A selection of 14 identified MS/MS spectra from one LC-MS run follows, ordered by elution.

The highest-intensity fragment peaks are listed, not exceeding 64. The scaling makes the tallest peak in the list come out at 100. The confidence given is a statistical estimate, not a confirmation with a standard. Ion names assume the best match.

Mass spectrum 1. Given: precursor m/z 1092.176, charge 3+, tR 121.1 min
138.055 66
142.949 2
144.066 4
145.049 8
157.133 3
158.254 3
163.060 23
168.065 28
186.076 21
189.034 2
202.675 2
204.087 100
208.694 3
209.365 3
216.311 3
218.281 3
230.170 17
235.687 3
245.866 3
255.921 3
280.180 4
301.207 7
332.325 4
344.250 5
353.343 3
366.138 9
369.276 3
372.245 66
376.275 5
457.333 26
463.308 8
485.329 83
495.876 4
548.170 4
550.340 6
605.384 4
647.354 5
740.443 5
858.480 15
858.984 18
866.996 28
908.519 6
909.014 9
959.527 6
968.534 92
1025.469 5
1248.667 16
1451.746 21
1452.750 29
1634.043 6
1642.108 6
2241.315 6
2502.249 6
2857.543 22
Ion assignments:
oxonium HexNAc fragment: 138.055
oxonium HexNAc fragment: 144.066
oxonium HexNAc-2H2O: 168.065
oxonium HexNAc-H2O: 186.076
oxonium HexNAc: 204.087
cleaved tag: 230.170
b1+: 301.207
a2+: 344.250
oxonium HexHexNAc: 366.138
b2+: 372.245
y1+: 376.275
a3+: 457.333
y2+: 463.308
b3+: 485.329
y3+: 550.340
y4-NH3+: 647.354
b6+: 740.443
Y0++: 866.996
Y1++: 968.534
y10+: 1248.667
Potential peptides:
1. [+229.1629]-AAIPSALDTN[+1540.5285]SSK[+229.1629] as its M+1 isotope - 90%
Modifications: a TMT 6/10/11-plex tag on the N-terminus, an N-glycan of composition HexNAc2Hex7 on N10 and a TMT 6/10/11-plex tag on K13
Bond coverage: 7 of 12
Organism: Homo sapiens

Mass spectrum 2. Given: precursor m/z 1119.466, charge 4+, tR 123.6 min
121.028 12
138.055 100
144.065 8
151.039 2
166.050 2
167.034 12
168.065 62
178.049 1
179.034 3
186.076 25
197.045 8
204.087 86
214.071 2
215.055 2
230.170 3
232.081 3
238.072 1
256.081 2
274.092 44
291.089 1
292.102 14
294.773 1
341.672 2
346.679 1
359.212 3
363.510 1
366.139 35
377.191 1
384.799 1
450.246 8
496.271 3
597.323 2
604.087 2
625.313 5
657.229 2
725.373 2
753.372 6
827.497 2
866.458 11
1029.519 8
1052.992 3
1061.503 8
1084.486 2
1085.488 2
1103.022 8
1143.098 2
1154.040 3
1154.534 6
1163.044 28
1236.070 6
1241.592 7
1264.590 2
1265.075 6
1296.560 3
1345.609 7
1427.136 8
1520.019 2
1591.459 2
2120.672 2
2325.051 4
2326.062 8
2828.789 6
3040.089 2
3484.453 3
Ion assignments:
oxonium HexNAc fragment: 138.055
oxonium HexNAc fragment: 144.065
oxonium HexNAc-2H2O: 168.065
oxonium HexNAc-H2O: 186.076
oxonium HexNAc: 204.087
cleaved tag: 230.170
oxonium NeuAc-H2O: 274.092
oxonium NeuAc: 292.102
b4++: 341.672
b1+: 359.212
oxonium HexHexNAc: 366.139
b5++: 377.191
y3+: 450.246
b2+: 496.271
a3+: 597.323
b3+: 625.313
oxonium HexHexNAcNeuAc: 657.229
a5+: 725.373
b5+: 753.372
b6+: 866.458
b7+: 1029.519
Y0++: 1061.503
Y1++: 1163.044
Y1+Fuc++: 1236.070
b9+: 1241.592
Y2++: 1264.590
Y3++: 1345.609
Potential peptides:
1. [+229.1629]-EHEGAIYPDN[+2350.8304]TTDFQR as its M+2 isotope - 90%
Modifications: a TMT 6/10/11-plex tag on the N-terminus and an N-glycan of composition HexNAc4Hex5Fuc1NeuAc2 on N10
Bond coverage: 9 of 15
Organism: Homo sapiens

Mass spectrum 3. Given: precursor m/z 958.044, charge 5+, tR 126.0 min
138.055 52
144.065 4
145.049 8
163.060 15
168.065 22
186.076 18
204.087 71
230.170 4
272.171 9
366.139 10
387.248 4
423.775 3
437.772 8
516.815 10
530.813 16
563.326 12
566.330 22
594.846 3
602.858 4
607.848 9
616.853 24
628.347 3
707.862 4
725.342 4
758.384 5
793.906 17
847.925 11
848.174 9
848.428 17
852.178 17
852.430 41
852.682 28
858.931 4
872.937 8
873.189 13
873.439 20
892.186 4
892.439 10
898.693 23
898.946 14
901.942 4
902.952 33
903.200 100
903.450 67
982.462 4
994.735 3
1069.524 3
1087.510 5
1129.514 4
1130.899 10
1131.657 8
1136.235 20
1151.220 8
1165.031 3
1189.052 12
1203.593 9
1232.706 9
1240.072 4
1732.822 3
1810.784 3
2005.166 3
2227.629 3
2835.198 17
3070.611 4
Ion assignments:
oxonium HexNAc fragment: 138.055
oxonium HexNAc fragment: 144.065
oxonium HexNAc-2H2O: 168.065
oxonium HexNAc-H2O: 186.076
oxonium HexNAc: 204.087
cleaved tag: 230.170
y2+: 272.171
oxonium HexHexNAc: 366.139
b3++: 387.248
b4++: 437.772
b5++: 530.813
y10++: 563.326
b6++: 566.330
b7-H2O++: 607.848
b7++: 616.853
y12++: 707.862
y19+++: 725.342
y13++: 758.384
y14++: 793.906
Y0++++: 852.178
Y0++++ M+1: 852.430
Y0++++ M+2: 852.682
y16++: 901.942
Y1++++: 902.952
Y1++++ M+1: 903.200
Y1++++ M+2: 903.450
y19++: 1087.510
y20-NH3++: 1129.514
b6+: 1131.657
y21-NH3++: 1165.031
Y1+++: 1203.593
b7+: 1232.706
Potential peptides:
1. [+229.1629]-K[+229.1629]GETWATPN[+1378.4757]C[+57.0215]SEATC[+57.0215]EGNNVISLRPR as its M+2 isotope - 90%
Modifications: a TMT 6/10/11-plex tag on the N-terminus, a TMT 6/10/11-plex tag on K1, an N-glycan of composition HexNAc2Hex6 on N9, carbamidomethylation on C10 and carbamidomethylation on C15
Bond coverage: 11 of 25
Organism: Homo sapiens

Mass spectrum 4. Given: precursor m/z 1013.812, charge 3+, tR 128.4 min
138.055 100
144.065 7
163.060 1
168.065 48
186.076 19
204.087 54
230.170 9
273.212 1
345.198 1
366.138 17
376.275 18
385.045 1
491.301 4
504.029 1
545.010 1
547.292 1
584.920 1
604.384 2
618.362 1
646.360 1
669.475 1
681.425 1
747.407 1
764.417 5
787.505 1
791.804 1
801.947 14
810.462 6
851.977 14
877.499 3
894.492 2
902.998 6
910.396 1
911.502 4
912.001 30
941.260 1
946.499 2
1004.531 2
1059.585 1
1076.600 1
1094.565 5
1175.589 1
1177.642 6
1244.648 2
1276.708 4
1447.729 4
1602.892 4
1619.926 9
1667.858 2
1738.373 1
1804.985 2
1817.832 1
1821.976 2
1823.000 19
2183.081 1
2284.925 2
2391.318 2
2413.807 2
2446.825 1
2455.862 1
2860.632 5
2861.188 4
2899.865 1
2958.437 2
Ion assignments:
oxonium HexNAc fragment: 138.055
oxonium HexNAc fragment: 144.065
oxonium HexNAc-2H2O: 168.065
oxonium HexNAc-H2O: 186.076
oxonium HexNAc: 204.087
cleaved tag: 230.170
oxonium HexHexNAc: 366.138
y1+: 376.275
y2+: 491.301
y3+: 604.384
y4+: 764.417
Y0++: 810.462
y5+: 877.499
Y1++: 912.001
y7+: 1076.600
Y3++: 1094.565
Y4++: 1175.589
y8+: 1177.642
b9+: 1244.648
y9+: 1276.708
Y0+: 1619.926
Y1+: 1823.000
Potential peptides:
1. [+229.1629]-N[+1419.5022]VTAQIC[+57.0215]IDK[+229.1629] - 90%
Modifications: a TMT 6/10/11-plex tag on the N-terminus, an N-glycan of composition HexNAc3Hex5 on N1, carbamidomethylation on C7 and a TMT 6/10/11-plex tag on K10
Bond coverage: 8 of 9
Organism: Homo sapiens

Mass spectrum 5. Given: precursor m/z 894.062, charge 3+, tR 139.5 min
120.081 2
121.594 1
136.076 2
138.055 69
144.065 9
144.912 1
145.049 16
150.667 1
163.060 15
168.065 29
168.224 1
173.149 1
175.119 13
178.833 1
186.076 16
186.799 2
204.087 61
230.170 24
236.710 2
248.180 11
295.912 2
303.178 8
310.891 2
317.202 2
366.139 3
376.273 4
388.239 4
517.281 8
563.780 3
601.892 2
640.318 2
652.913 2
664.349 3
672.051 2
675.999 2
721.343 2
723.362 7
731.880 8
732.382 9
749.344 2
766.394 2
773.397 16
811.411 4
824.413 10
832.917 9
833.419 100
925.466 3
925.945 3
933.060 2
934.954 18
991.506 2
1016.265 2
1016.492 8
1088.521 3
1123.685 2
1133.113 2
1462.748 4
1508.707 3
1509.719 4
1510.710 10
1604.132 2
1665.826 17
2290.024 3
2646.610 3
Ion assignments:
imm. F: 120.081
imm. Y: 136.076
oxonium HexNAc fragment: 138.055
oxonium HexNAc fragment: 144.065
oxonium HexNAc-2H2O: 168.065
y1+: 175.119
oxonium HexNAc-H2O: 186.076
oxonium HexNAc: 204.087
cleaved tag: 230.170
b1+: 317.202
oxonium HexHexNAc: 366.139
b2+: 388.239
b3+: 517.281
b4+: 664.349
Y0++: 731.880
Y0++ M+1: 732.382
b5+: 811.411
Y1++: 833.419
b6+: 925.466
Y2++: 934.954
b7+: 1088.521
Y0+: 1462.748
Y1+: 1665.826
Potential peptides:
1. [+229.1629]-SAEFFN[+1216.4229]YTVR as its M+1 isotope - 90%
Modifications: a TMT 6/10/11-plex tag on the N-terminus and an N-glycan of composition HexNAc2Hex5 on N6
Bond coverage: 8 of 9
Organism: Homo sapiens

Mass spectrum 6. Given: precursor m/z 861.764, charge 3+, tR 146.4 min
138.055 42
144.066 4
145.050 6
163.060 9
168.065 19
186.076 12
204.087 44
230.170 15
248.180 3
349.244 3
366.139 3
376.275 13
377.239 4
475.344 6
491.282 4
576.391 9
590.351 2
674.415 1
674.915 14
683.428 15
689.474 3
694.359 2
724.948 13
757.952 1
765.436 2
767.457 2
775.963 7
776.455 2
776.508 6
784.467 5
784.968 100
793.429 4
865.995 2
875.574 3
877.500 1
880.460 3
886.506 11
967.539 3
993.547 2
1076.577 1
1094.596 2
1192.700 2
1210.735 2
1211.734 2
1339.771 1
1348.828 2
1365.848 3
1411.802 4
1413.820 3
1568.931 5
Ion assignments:
oxonium HexNAc fragment: 138.055
oxonium HexNAc fragment: 144.066
oxonium HexNAc-2H2O: 168.065
oxonium HexNAc-H2O: 186.076
oxonium HexNAc: 204.087
cleaved tag: 230.170
a1+: 349.244
oxonium HexHexNAc: 366.139
y1+: 376.275
b1+: 377.239
y2+: 475.344
b2+: 491.282
y3+: 576.391
b3+: 590.351
Y0++: 683.428
y4+: 689.474
y5+: 776.508
Y1++: 784.968
y6+: 875.574
Y2++: 886.506
Y3++: 967.539
Y0+: 1365.848
Y1+: 1568.931
Potential peptides:
1. [+229.1629]-FN[+1216.4229]VSLTVK[+229.1629] as its M+1 isotope - 90%
Modifications: a TMT 6/10/11-plex tag on the N-terminus, an N-glycan of composition HexNAc2Hex5 on N2 and a TMT 6/10/11-plex tag on K8
Bond coverage: 7 of 7
Organism: Homo sapiens

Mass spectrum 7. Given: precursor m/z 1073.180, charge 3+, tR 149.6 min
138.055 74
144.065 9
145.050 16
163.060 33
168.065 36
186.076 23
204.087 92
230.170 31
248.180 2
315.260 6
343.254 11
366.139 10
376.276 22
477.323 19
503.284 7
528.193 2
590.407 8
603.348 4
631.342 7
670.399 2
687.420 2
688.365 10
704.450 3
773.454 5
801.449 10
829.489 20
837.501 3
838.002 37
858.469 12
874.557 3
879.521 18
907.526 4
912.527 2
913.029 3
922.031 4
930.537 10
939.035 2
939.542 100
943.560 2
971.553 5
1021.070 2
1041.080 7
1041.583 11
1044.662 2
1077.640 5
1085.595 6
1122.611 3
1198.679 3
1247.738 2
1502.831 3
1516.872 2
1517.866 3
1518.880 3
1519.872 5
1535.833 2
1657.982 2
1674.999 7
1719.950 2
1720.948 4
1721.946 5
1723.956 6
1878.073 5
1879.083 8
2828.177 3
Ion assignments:
oxonium HexNAc fragment: 138.055
oxonium HexNAc fragment: 144.065
oxonium HexNAc-2H2O: 168.065
oxonium HexNAc-H2O: 186.076
oxonium HexNAc: 204.087
cleaved tag: 230.170
a1+: 315.260
b1+: 343.254
oxonium HexHexNAc: 366.139
y1+: 376.276
y2+: 477.323
b2+: 503.284
oxonium Hex2HexNAc: 528.193
y3+: 590.407
a3+: 603.348
b3+: 631.342
y4-NH3+: 687.420
b4+: 688.365
y4+: 704.450
a5+: 773.454
b5+: 801.449
Y0++: 838.002
b6+: 858.469
y6+: 874.557
Y1++: 939.542
a7+: 943.560
b7+: 971.553
Y2++: 1041.080
Y2++ M+1: 1041.583
y8+: 1044.662
b8+: 1085.595
b9+: 1198.679
Y0+: 1674.999
Y1+: 1878.073
Y1+ M+1: 1879.083
Potential peptides:
1. [+229.1629]-LC[+57.0215]QGLGLN[+1540.5285]LTK[+229.1629] as its M+2 isotope - 90%
Modifications: a TMT 6/10/11-plex tag on the N-terminus, carbamidomethylation on C2, an N-glycan of composition HexNAc2Hex7 on N8 and a TMT 6/10/11-plex tag on K11
Bond coverage: 10 of 10
Organism: Homo sapiens

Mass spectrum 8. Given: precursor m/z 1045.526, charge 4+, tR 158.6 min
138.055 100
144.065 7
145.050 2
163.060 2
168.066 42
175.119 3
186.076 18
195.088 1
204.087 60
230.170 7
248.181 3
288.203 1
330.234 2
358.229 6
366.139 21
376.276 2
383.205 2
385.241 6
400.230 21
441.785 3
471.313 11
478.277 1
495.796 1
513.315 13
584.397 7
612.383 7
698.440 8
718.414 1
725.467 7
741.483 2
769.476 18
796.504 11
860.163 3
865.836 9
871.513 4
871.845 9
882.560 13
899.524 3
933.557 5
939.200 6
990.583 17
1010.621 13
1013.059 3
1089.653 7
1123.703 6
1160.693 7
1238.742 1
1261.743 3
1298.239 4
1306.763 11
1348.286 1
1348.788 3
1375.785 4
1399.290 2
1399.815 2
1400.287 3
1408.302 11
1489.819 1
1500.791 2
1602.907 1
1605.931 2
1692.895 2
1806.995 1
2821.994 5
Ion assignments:
oxonium HexNAc fragment: 138.055
oxonium HexNAc fragment: 144.065
oxonium HexNAc-2H2O: 168.066
y1+: 175.119
oxonium HexNAc-H2O: 186.076
internal GH: 195.088
oxonium HexNAc: 204.087
cleaved tag: 230.170
a1+: 330.234
b1+: 358.229
oxonium HexHexNAc: 366.139
y4-NH3+: 383.205
y4+: 400.230
b2+: 471.313
y10++: 495.796
y5+: 513.315
b3+: 584.397
y6+: 612.383
b4+: 698.440
y7+: 725.467
a5+: 741.483
b5+: 769.476
y8+: 796.504
Y0+++: 871.513
Y0+++ M+1: 871.845
b6+: 882.560
y9+: 933.557
Y1+++: 939.200
y10+: 990.583
b7+: 1010.621
y11+: 1089.653
b8+: 1123.703
y12+: 1160.693
y13+: 1261.743
Y0++: 1306.763
y14+: 1375.785
Y1++: 1408.302
y15+: 1489.819
y16+: 1602.907
Potential peptides:
1. [+229.1629]-QLINALQINNTAVGHALVLPAGR carrying about 1566 Da of N-glycan of unsettled composition, taking the precursor as the M+1 isotope peak - 90%

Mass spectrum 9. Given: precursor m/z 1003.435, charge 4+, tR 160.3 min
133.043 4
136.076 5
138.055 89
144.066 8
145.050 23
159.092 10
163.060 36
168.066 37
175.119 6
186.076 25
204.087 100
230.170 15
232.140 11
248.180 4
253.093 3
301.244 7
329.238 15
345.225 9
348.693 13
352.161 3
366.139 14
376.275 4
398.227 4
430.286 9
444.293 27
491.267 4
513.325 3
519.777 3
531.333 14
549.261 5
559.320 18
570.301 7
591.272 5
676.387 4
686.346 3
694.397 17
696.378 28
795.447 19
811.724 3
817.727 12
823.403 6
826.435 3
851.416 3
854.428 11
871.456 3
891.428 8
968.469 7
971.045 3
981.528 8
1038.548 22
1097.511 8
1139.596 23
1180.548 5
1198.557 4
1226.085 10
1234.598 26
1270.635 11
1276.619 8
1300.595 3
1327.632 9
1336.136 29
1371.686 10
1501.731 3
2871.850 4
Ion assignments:
imm. C(cam): 133.043
imm. Y: 136.076
oxonium HexNAc fragment: 138.055
oxonium HexNAc fragment: 144.066
imm. W: 159.092
oxonium HexNAc-2H2O: 168.066
y1+: 175.119
oxonium HexNAc-H2O: 186.076
oxonium HexNAc: 204.087
cleaved tag: 230.170
y2+: 232.140
internal HD: 253.093
a1+: 301.244
b1+: 329.238
y3+: 345.225
y6++: 348.693
internal VHD: 352.161
oxonium HexHexNAc: 366.139
y7++: 398.227
b2+: 430.286
y4+: 444.293
y8++: 491.267
b3-H2O+: 513.325
y9++: 519.777
b3+: 531.333
y5+: 559.320
y10++: 570.301
b4-H2O+: 676.387
y12++: 686.346
b4+: 694.397
y6+: 696.378
y7+: 795.447
Y0+++: 823.403
a5+: 826.435
b5+: 854.428
b6+: 968.469
y8+: 981.528
y9+: 1038.548
b7+: 1097.511
y10+: 1139.596
b8-H2O+: 1180.548
b8+: 1198.557
Y0++: 1234.598
y11+: 1270.635
Y1++: 1336.136
y12+: 1371.686
Potential peptides:
1. [+229.1629]-VTTYC[+57.0215]N[+1540.5285]ETMTGWVHDVLGR as its M+2 isotope - 90%
Modifications: a TMT 6/10/11-plex tag on the N-terminus, carbamidomethylation on C5 and an N-glycan of composition HexNAc2Hex7 on N6
Bond coverage: 18 of 18
Organism: Homo sapiens

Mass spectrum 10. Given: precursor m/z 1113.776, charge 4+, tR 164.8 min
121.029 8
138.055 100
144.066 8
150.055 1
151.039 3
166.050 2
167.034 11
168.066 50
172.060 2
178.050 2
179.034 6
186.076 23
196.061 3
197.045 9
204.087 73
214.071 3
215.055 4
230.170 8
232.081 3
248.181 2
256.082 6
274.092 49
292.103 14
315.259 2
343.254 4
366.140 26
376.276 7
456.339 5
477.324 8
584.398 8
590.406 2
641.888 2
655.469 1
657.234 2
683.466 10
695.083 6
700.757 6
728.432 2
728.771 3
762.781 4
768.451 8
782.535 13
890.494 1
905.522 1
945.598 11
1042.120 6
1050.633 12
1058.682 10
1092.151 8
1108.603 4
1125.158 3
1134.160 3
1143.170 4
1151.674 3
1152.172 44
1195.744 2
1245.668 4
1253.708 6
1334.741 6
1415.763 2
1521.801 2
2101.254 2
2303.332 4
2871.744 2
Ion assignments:
oxonium HexNAc fragment: 138.055
oxonium HexNAc fragment: 144.066
oxonium HexNAc-2H2O: 168.066
oxonium HexNAc-H2O: 186.076
oxonium HexNAc: 204.087
cleaved tag: 230.170
oxonium NeuAc-H2O: 274.092
oxonium NeuAc: 292.103
a1+: 315.259
b1+: 343.254
oxonium HexHexNAc: 366.140
y1+: 376.276
b2+: 456.339
y2+: 477.324
b3+: 584.398
y3+: 590.406
b9++: 641.888
a4+: 655.469
oxonium HexHexNAcNeuAc: 657.234
b4+: 683.466
Y0+++: 700.757
Y1+++: 768.451
b5+: 782.535
y6+: 905.522
b6+: 945.598
Y0++: 1050.633
b7+: 1058.682
Y1++: 1152.172
b8+: 1195.744
Y2++: 1253.708
Y3++: 1334.741
Y4++: 1415.763
Y1+: 2303.332
Potential peptides:
1. [+229.1629]-LLQVVYLHSNNITK[+229.1629] carrying about 2352 Da of N-glycan of unsettled composition - 90%

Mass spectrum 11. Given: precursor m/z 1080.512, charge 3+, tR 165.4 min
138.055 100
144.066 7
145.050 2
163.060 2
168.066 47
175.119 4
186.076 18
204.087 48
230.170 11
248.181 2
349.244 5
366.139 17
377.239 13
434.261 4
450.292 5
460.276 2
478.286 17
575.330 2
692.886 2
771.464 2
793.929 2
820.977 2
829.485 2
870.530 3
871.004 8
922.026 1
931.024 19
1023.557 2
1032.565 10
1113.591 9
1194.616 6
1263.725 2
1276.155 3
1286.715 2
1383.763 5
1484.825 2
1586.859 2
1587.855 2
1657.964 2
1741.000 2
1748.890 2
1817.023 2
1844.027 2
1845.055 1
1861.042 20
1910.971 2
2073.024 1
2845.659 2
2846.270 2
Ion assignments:
oxonium HexNAc fragment: 138.055
oxonium HexNAc fragment: 144.066
oxonium HexNAc-2H2O: 168.066
y1+: 175.119
oxonium HexNAc-H2O: 186.076
oxonium HexNAc: 204.087
cleaved tag: 230.170
a1+: 349.244
oxonium HexHexNAc: 366.139
b1+: 377.239
a2+: 450.292
b2-H2O+: 460.276
b2+: 478.286
b5+: 771.464
Y0++: 829.485
b6+: 870.530
Y1++: 931.024
Y2++: 1032.565
Y3++: 1113.591
Y4++: 1194.616
y11-H2O+: 1263.725
Y0+: 1657.964
Y1+: 1861.042
Potential peptides:
1. [+229.1629]-FTPPVVN[+1581.5551]VTWLR - 90%
Modifications: a TMT 6/10/11-plex tag on the N-terminus and an N-glycan of composition HexNAc3Hex6 on N7
Bond coverage: 5 of 11
Organism: Homo sapiens

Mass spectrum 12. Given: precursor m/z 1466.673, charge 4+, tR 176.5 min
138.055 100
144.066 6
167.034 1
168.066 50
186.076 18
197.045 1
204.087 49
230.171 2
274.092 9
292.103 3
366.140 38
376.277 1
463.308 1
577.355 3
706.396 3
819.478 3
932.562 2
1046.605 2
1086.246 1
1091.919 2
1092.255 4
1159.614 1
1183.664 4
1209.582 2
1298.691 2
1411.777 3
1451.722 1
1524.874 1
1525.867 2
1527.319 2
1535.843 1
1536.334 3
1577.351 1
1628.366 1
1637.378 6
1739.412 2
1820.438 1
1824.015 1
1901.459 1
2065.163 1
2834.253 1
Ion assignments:
oxonium HexNAc fragment: 138.055
oxonium HexNAc fragment: 144.066
oxonium HexNAc-2H2O: 168.066
oxonium HexNAc-H2O: 186.076
oxonium HexNAc: 204.087
cleaved tag: 230.171
oxonium HexHexNAc: 366.140
y1+: 376.277
y2+: 463.308
y3+: 577.355
y4+: 706.396
y5+: 819.478
y6+: 932.562
y7+: 1046.605
Y1+++: 1091.919
Y1+++ M+1: 1092.255
Y2+++: 1159.614
y8+: 1183.664
y9+: 1298.691
y10+: 1411.777
Y0++: 1535.843
Y0++ M+1: 1536.334
Y1++: 1637.378
y13+: 1824.015
y15+: 2065.163
Potential peptides:
1. [+229.1629]-AFENVTDLQWLILDHNLLENSK[+229.1629] with an N-glycan of about 2791 Da, composition not settled, taking the precursor as the M+2 isotope peak - 90%

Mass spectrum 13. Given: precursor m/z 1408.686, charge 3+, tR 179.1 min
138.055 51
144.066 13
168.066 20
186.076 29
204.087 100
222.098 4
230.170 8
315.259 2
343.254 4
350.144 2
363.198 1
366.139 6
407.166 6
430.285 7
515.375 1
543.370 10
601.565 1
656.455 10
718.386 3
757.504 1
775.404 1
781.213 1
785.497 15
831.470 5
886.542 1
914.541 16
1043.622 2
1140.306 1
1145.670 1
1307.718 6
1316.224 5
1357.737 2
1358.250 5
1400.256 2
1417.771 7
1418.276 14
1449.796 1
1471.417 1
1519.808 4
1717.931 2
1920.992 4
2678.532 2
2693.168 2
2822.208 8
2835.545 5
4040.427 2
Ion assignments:
oxonium HexNAc fragment: 138.055
oxonium HexNAc fragment: 144.066
oxonium HexNAc-2H2O: 168.066
oxonium HexNAc-H2O: 186.076
oxonium HexNAc: 204.087
cleaved tag: 230.170
a1+: 315.259
b1+: 343.254
y3+: 363.198
oxonium HexHexNAc: 366.139
b2+: 430.285
a3+: 515.375
b3+: 543.370
b4+: 656.455
y6+: 718.386
a5+: 757.504
b5+: 785.497
y7+: 831.470
a6+: 886.542
b6+: 914.541
y9+: 1043.622
Y0++: 1316.224
Y1++: 1417.771
Y1++ M+1: 1418.276
y13+: 1449.796
y16+: 1717.931
Potential peptides:
1. [+229.1629]-LSLLEEPGNGTFTVILNQLTSR with an N-glycan of about 1591 Da, composition not settled, taking the precursor as the M+2 isotope peak - 90%

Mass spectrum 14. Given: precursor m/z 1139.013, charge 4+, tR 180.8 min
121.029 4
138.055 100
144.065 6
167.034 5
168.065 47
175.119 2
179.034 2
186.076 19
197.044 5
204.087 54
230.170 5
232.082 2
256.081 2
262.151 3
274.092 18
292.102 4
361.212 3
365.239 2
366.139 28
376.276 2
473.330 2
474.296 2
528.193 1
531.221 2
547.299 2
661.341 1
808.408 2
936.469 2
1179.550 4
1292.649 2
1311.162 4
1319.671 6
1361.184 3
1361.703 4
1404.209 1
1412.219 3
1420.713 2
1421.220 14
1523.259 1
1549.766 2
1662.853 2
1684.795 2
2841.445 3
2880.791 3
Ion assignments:
oxonium HexNAc fragment: 138.055
oxonium HexNAc fragment: 144.065
oxonium HexNAc-2H2O: 168.065
y1+: 175.119
oxonium HexNAc-H2O: 186.076
oxonium HexNAc: 204.087
cleaved tag: 230.170
y2+: 262.151
oxonium NeuAc-H2O: 274.092
oxonium NeuAc: 292.102
b1+: 361.212
oxonium HexHexNAc: 366.139
b2+: 474.296
oxonium Hex2HexNAc: 528.193
y4+: 547.299
y5+: 661.341
y6+: 808.408
y7+: 936.469
y9+: 1179.550
y10+: 1292.649
Y0++: 1319.671
y11+: 1420.713
Y1++: 1421.220
Y4++: 1684.795
Y1+: 2841.445
Potential peptides:
1. [+229.1629]-MLN[+1913.6770]TSSLLEQLNEQFNWVSR as its M+1 isotope - 90%
Modifications: a TMT 6/10/11-plex tag on the N-terminus and an N-glycan of composition HexNAc4Hex5NeuAc1 on N3
Bond coverage: 11 of 19
Organism: Homo sapiens

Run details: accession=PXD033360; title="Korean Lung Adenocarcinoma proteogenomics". In terms of species, the sample is from Homo sapiens. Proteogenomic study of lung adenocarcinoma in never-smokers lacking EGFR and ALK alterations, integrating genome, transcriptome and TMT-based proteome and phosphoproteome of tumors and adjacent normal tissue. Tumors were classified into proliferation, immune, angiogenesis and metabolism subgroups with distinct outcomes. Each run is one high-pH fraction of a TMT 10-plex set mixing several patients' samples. The sample: material: lung tissue; clinical group: never-smoker lung adenocarcinoma without EGFR or ALK alteration; extract: tryptic peptides, high-pH reversed-phase fraction, global proteome; fraction: 19. The protease here was trypsin. The fragmentation method was HCD, and the measurements were made on Q Exactive.